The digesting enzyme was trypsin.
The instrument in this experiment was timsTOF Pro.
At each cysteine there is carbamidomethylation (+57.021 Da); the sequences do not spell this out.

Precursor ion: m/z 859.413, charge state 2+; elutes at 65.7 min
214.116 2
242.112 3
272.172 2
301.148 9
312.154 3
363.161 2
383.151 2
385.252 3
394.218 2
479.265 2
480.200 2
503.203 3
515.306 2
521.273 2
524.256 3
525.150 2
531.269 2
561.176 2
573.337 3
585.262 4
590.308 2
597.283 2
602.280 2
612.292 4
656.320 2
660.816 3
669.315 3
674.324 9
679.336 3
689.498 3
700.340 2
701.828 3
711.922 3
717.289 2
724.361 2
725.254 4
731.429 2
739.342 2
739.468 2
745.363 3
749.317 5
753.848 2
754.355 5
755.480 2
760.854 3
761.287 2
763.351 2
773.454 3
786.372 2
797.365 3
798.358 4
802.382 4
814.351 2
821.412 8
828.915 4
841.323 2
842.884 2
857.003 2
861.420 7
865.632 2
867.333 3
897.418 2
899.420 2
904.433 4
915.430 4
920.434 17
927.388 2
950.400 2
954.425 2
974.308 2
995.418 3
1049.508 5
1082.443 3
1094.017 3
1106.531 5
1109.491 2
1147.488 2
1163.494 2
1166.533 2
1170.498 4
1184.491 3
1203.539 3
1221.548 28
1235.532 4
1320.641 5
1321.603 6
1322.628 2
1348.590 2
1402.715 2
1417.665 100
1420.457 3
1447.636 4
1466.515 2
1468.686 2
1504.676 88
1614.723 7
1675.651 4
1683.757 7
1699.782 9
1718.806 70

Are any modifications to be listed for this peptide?
Modified: yes (deamidation on N6).

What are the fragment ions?
y2 272.172, y3 385.252, y5 674.324, y6 821.412, y8 1049.508, y9 1106.531, y10 1221.548, y11 1320.641, y11^2 660.816, y12 1417.665, y13 1504.676, y14^2 802.382, b2 214.116, b3 301.148, b6 612.292, b7 669.315, b8 798.358, b9 897.418, y5-H2O 656.320, y10-H2O 1203.539, y10-H2O^2 602.280, y12-H2O^2 700.340, b5-H2O 479.265, internal-PVN(deam) 312.154, internal-PVN(deam)GEV 597.283

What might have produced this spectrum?
NVSPVN(deam)GEVFCEIPR
Probability correct: 99%

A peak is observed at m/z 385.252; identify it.
m/z 385.252 is identified as y3, representing the last 3 residues (IPR), charge 1+.

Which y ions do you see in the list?
y2, y3, y5, y6, y8, y9, y10, y11, y12, y13 and y14.

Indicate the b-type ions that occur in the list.
b2, b3, b6, b7, b8 and b9.